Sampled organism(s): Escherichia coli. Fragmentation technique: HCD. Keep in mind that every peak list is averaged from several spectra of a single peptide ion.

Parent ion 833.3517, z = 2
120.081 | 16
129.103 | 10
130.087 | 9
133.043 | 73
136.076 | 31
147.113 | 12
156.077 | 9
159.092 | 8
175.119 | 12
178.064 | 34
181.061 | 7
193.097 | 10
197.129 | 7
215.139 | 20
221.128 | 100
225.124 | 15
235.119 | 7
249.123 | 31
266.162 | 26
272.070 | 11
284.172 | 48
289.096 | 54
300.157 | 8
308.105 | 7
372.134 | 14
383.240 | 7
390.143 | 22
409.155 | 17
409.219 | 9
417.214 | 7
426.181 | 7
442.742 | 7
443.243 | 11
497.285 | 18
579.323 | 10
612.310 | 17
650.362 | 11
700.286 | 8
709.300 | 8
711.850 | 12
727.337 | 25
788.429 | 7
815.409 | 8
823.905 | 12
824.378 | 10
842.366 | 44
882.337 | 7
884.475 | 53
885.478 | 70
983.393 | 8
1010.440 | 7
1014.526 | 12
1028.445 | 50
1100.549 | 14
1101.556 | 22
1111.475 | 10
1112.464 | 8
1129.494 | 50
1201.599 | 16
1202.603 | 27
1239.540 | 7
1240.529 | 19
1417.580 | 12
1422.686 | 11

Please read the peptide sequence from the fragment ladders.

The uncharged mass of the precursor at m/z 833.3517 (2+) is 1664.689 Da.

Start at 19.018 (water plus a proton) and follow the y series from the C-terminus:
y1 147.113: +128.095 = K
y2 284.172: +137.059 = H
y3 383.240: +99.068 = V
y4 497.285: +114.045 = N
y5 612.310: +115.025 = D
y6 727.337: +115.027 = D
y7 842.366: +115.029 = D
y8 1028.445: +186.079 = W
y9 1129.494: +101.049 = T
y? 1417.580: +288.086 = an unresolved gap
The gap from the last y ion to the whole peptide (MH+) is 248.12, which corresponds to a gap, perhaps F + T

The b-ion series, read from the N-terminus, with a start of 1.007 (one proton):
b2 249.123: +248.116 = a gap, perhaps F + T
b? 409.155: +160.032 = a gap, perhaps C + G

The complement of y 1129.494 lies 128.05 from b 409.155: Q

That gives [gap 248.116][gap 160.032]QTWDDDNVHK; these steps do not settle the rest.

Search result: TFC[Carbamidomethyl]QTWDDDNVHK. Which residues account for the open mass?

Gap 248.116 -> TF (248.116)
Gap 160.032 -> C[Carbamidomethyl] (160.031)
The whole peptide comes to 1664.689 Da, against 1664.689 measured.

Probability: 0.99
Peaks accounted for:
  120.081 Imm-F
  129.103 y_1-H2O+
  130.087 y_1-NH3+
  133.043 Imm-C(cam)
  147.113 y_1+
  159.092 Imm-W
  221.128 a_2+
  249.123 b_2+
  266.162 y_2-H2O+
  284.172 y_2+
  289.096 C[Carbamidomethyl]Q internal
  308.105 FC[Carbamidomethyl] internal
  372.134 C[Carbamidomethyl]QT-H2O internal
  383.240 y_3+
  390.143 C[Carbamidomethyl]QT internal
  409.155 b_3+
  497.285 y_4+
  612.310 y_5+
  700.286 y_11-H2O++
  709.300 y_11++
  727.337 y_6+
  842.366 y_7+
  1010.440 y_8-H2O+
  1028.445 y_8+
  1111.475 y_9-H2O+
  1112.464 y_9-NH3+
  1129.494 y_9+
  1239.540 y_10-H2O+
  1240.529 y_10-NH3+
  1417.580 y_11+